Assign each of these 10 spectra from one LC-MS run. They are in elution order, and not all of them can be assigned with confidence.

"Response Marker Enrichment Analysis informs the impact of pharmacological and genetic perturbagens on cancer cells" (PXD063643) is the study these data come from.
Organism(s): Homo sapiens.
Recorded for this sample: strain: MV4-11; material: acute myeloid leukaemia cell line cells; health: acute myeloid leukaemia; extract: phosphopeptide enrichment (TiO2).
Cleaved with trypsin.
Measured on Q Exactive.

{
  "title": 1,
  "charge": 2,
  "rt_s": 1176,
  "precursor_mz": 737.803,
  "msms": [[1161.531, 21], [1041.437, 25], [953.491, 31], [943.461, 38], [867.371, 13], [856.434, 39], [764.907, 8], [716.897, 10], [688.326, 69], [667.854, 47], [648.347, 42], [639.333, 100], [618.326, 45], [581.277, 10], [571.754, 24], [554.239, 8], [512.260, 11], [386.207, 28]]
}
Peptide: TNSMSSSGLGS(+79.97)PNR, 0.85 / TNSMSSS(+79.97)GLGSPNR, 0.05
PTMs: phosphorylation on S11
Formula: C53H92N19O26PS
Protein: CCR4-NOT transcription complex subunit 2 (CNOT2, Q9NZN8)
Position in protein: 155-168
Residues whose order the peaks leave open: T1-M4, S7-S11, P12-R14
Fragment annotation for the leading candidate: [(386.207, "y3+"), (512.260, "y5-H3PO4+"), (581.277, "y12-H3PO4++"), (856.434, "y9-H3PO4+"), (867.371, "y8+"), (943.461, "y10-H3PO4+"), (1041.437, "y10+"), (1161.531, "y12-H3PO4+")]

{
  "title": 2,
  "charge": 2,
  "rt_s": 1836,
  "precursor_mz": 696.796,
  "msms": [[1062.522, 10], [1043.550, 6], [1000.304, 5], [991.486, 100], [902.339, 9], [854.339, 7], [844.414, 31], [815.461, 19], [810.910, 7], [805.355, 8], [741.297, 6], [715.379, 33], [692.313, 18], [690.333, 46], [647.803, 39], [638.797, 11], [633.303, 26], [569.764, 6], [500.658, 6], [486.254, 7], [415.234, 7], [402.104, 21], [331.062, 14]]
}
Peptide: SY(+79.97)AFETQANPGK, 0.75 / S(+79.97)YAFETQANPGK, 0.15
Protein: Rho GTPase-activating protein 30 (ARHGAP30, Q7Z6I6)
Position in protein: 1086-1097
Fragment annotation for the leading candidate: [(402.104, "b3+"), (415.234, "y4+"), (647.803, "precursor-H3PO4++"), (715.379, "y7+"), (844.414, "y8+"), (991.486, "y9+"), (1062.522, "y10+")]

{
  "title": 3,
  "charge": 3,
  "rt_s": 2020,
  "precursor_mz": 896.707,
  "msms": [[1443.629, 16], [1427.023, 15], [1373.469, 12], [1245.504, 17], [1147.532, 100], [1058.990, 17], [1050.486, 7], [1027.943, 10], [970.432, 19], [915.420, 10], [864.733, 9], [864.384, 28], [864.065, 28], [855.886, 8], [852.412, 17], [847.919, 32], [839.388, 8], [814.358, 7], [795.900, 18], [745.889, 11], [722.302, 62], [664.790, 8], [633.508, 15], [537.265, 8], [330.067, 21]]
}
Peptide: SQEEPKDTFEHDPS(+79.97)ESIDEFNK, 0.80 / SQEEPKDTFEHDPSES(+79.97)IDEFNK, 0.10
Protein: Bcl-2-associated transcription factor 1 (BCLAF1, Q9NYF8)
Position in protein: 183-204
Fragment annotation for the leading candidate: [(537.265, "y4+"), (664.790, "b11++"), (722.302, "b12++"), (814.358, "b7+"), (852.412, "y7+"), (915.420, "b8+"), (1050.486, "y9-H3PO4+"), (1058.990, "y18-H3PO4++"), (1147.532, "y10-H3PO4+"), (1245.504, "y10+")]

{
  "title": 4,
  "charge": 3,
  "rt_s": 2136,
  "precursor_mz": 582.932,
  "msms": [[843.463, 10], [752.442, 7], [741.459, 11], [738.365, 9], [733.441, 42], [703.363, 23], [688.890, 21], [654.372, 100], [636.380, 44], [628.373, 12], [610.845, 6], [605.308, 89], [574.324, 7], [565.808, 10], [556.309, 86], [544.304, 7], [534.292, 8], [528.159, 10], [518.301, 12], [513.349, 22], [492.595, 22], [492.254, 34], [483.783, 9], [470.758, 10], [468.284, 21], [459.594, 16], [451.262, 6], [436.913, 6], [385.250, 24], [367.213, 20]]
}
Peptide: SSS(+79.97)PVTELASRS(+79.97)PIR, 0.30 / S(+79.97)SSPVTELASRS(+79.97)PIR, 0.10 / SS(+79.97)SPVTELASRS(+79.97)PIR, 0.05 / SSS(+79.97)PVTELAS(+79.97)RSPIR, 0.05
Fragment annotation for the leading candidate: [(385.250, "y3+"), (556.309, "y10-H3PO4++"), (605.308, "y10++"), (654.372, "y12-H3PO4++"), (703.363, "y12++")]

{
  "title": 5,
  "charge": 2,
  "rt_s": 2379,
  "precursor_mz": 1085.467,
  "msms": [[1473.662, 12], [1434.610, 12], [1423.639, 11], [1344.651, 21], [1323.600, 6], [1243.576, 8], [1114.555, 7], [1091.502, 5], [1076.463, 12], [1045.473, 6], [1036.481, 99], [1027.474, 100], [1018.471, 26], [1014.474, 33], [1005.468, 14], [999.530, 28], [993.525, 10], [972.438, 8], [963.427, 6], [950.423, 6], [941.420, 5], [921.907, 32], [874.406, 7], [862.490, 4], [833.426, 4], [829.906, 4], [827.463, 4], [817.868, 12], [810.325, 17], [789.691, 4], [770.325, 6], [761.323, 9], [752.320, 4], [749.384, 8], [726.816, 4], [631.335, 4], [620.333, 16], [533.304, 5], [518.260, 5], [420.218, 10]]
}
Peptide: KTS(+79.97)DANETEDHLESLIC(+57.02)K, 0.90 / KT(+79.97)SDANETEDHLESLIC(+57.02)K, 0.05
PTMs: phosphorylation on S3 and carbamidomethylation on C17
Formula: C85H141N24O38PS
Protein: Nuclear cap-binding protein subunit 1 (NCBP1, Q09161)
Position in protein: 20-37
Residues whose order the peaks leave open: K1-N6, H11-L12, I16-K18
Fragment annotation for the leading candidate: [(420.218, "y3+"), (533.304, "y4+"), (620.333, "y5+"), (726.816, "b13-H3PO4++"), (749.384, "y6+"), (770.325, "b14-H3PO4++"), (810.325, "b14-H2O++"), (921.907, "y16-H3PO4++"), (963.427, "b17-H3PO4++"), (972.438, "y17-H3PO4++"), (999.530, "y8+"), (1036.481, "precursor-H3PO4++"), (1076.463, "precursor-H2O++"), (1114.555, "y9+"), (1243.576, "y10+"), (1323.600, "b12-H3PO4+"), (1344.651, "y11+"), (1473.662, "y12+")]

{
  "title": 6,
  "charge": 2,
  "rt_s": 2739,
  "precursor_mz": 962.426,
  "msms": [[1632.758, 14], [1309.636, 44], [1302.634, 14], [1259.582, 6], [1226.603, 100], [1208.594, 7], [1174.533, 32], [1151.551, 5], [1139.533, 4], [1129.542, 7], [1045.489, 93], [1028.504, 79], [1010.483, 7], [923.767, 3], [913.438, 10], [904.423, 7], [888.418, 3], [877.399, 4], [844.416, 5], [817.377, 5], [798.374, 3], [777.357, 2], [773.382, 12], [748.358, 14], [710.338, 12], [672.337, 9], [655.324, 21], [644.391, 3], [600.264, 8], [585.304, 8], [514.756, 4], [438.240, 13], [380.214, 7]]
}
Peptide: TAESQT(+79.97)PTPSATSFFSGK, 0.99
PTMs: phosphorylation on T6
Formula: C80H123N20O33P
Protein: Double-stranded RNA-specific adenosine deaminase (ADAR, P55265)
Position in protein: 596-613
Residues whose order the peaks leave open: T1-T6, P9-S10, F15-K18
Fragment annotation: [(438.240, "y4+"), (514.756, "y10++"), (585.304, "y5+"), (600.264, "b6-H3PO4+"), (655.324, "y13-H3PO4++"), (672.337, "y6+"), (773.382, "y7+"), (798.374, "b8-H3PO4+"), (844.416, "y8+"), (913.438, "precursor-H3PO4++"), (1010.483, "y10-H2O+"), (1028.504, "y10+"), (1129.542, "y11+"), (1208.594, "y12-H2O+"), (1226.603, "y12+"), (1309.636, "y13-H3PO4+")]

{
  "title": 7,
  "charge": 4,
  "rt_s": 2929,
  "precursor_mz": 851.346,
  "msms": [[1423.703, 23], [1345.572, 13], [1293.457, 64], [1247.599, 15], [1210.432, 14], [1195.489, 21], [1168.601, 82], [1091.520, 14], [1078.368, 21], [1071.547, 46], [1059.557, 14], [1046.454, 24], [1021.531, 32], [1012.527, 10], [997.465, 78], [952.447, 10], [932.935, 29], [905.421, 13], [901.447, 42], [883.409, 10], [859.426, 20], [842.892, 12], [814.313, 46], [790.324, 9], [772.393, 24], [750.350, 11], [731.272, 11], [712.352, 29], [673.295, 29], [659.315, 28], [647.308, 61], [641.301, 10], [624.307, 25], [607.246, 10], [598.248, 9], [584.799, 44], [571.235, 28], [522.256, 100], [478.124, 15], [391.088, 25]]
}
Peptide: C(+57.02)DDSPRT(+79.97)PSNTPSAEADWS(+79.97)PGLELHPDYK, 0.90 / C(+57.02)DDS(+79.97)PRTPSNTPSAEADWS(+79.97)PGLELHPDYK, 0.05
PTMs: carbamidomethylation on C1, phosphorylation on T7 and phosphorylation on S19
Formula: C138H206N38O57P2S
Protein: Deoxynucleoside triphosphate triphosphohydrolase SAMHD1 (SAMHD1, Q9Y3Z3)
Position in protein: 15-43
Residues whose order the peaks leave open: C1-D3, P5-R6, T7-N10, P12-S19, G21-L22, P26-K29
Fragment annotation for the leading candidate: [(391.088, "b3+"), (478.124, "b4+"), (522.256, "y4+"), (571.235, "PSAEAD internal"), (584.799, "y10++"), (607.246, "b11-H3PO4++"), (641.301, "y5-H2O+"), (659.315, "y5+"), (712.352, "y12-H3PO4++"), (731.272, "b6+"), (772.393, "y6+"), (814.313, "b7-H3PO4+"), (901.447, "y7+"), (905.421, "y16-H3PO4++"), (997.465, "y18-H3PO4++"), (1046.454, "y18++"), (1071.547, "y9+"), (1078.368, "b9-H2O+"), (1168.601, "y10+"), (1210.432, "b10+"), (1293.457, "b11-H2O+"), (1423.703, "y12-H3PO4+")]

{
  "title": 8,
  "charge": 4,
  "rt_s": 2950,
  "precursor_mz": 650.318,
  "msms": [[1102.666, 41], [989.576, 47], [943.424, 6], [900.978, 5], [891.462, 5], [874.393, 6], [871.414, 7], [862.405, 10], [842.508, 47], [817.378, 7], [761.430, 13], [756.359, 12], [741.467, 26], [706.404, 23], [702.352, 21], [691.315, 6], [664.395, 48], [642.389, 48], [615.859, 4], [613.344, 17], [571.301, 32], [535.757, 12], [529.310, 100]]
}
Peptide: KIEEAMDGSET(+79.97)PQLFTVLPEKR, 0.60 / KIEEAMDGS(+79.97)ETPQLFTVLPEKR, 0.40
Protein: Splicing factor 3B subunit 2 (SF3B2, Q13435)
Position in protein: 770-791
Fragment annotation for the leading candidate: [(529.310, "y4+"), (571.301, "b5+"), (615.859, "y10++"), (642.389, "y5+"), (664.395, "y11++"), (702.352, "b6+"), (741.467, "y6+"), (756.359, "b14-H3PO4++"), (817.378, "b7+"), (842.508, "y7+"), (874.393, "b8+"), (891.462, "y15++"), (943.424, "b9-H2O+"), (989.576, "y8+"), (1102.666, "y9+")]

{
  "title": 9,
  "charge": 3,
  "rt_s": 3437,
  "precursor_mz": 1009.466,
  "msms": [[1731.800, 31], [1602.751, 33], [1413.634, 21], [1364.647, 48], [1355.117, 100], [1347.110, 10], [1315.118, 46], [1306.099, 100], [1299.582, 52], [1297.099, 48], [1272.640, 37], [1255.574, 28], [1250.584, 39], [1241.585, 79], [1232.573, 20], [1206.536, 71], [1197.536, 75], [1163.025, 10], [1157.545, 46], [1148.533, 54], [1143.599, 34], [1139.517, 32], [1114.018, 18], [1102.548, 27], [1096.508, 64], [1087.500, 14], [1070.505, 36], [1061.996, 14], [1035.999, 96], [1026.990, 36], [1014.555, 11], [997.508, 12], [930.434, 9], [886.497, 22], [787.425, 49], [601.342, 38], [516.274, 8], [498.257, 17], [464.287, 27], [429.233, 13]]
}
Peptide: SLVESVSSS(+79.97)PNKESNEEEQVWHFLGK, 0.95
PTMs: phosphorylation on S9
Formula: C128H197N34O49P
Protein: Inorganic pyrophosphatase 2, mitochondrial (PPA2, Q9H2U2)
Position in protein: 309-334
Residues whose order the peaks leave open: S1-L2, V3-E4, S8-S9, P10-K12, S14-E16, F23-K26
Fragment annotation: [(429.233, "b4+"), (464.287, "y4+"), (498.257, "b5-H2O+"), (516.274, "b5+"), (601.342, "y5+"), (787.425, "y6+"), (886.497, "y7+"), (1014.555, "y8+"), (1026.990, "y17-H2O++"), (1035.999, "y17++"), (1070.505, "y18-H3PO4++"), (1114.018, "y19-H3PO4++"), (1143.599, "y9+"), (1157.545, "y20-H3PO4++"), (1163.025, "y19++"), (1197.536, "y20-H2O++"), (1206.536, "y20++"), (1250.584, "y22-H3PO4++"), (1272.640, "y10+"), (1299.582, "y22++"), (1315.118, "y23-H3PO4++"), (1355.117, "y23-H2O++"), (1364.647, "y24-H3PO4++"), (1413.634, "y24++"), (1602.751, "y13+"), (1731.800, "y14+")]

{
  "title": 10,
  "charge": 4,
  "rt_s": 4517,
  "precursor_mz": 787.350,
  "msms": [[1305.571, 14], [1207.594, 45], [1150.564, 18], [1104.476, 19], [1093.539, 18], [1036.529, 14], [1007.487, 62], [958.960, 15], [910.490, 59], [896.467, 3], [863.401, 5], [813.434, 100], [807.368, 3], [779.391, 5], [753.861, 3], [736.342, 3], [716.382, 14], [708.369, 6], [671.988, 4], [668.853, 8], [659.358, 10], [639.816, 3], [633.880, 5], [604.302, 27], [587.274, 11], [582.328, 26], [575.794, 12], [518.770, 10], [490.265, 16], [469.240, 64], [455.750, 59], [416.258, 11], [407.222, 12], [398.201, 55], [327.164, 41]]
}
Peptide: (+42.01)-AAAAAALSGAGT(+79.97)PPAGGGAGGGGAGGGGS(+79.97)PPGGWAVAR, 0.60 / (+42.01)-AAAAAALS(+79.97)GAGTPPAGGGAGGGGAGGGGS(+79.97)PPGGWAVAR, 0.30
Protein: Forkhead box protein K2 (FOXK2, Q01167)
Position in protein: 2-39
Fragment annotation for the leading candidate: [(327.164, "b4+"), (398.201, "b5+"), (407.222, "y8++"), (416.258, "y4+"), (455.750, "y9++"), (469.240, "b6+"), (490.265, "y10-H3PO4++"), (518.770, "y11-H3PO4++"), (575.794, "y13-H3PO4++"), (582.328, "b7+"), (587.274, "y12-H2O++"), (604.302, "y14-H3PO4++"), (639.816, "y15-H3PO4++"), (659.358, "y6+"), (708.369, "b9-H2O+"), (716.382, "y7+"), (753.861, "y19-H3PO4++"), (779.391, "b10-H2O+"), (813.434, "y8+"), (910.490, "y9+"), (958.960, "y25-H3PO4++"), (1007.487, "y26-H3PO4++"), (1036.529, "y11-H3PO4+"), (1093.539, "y12-H3PO4+"), (1150.564, "y13-H3PO4+"), (1207.594, "y14-H3PO4+"), (1305.571, "y14+")]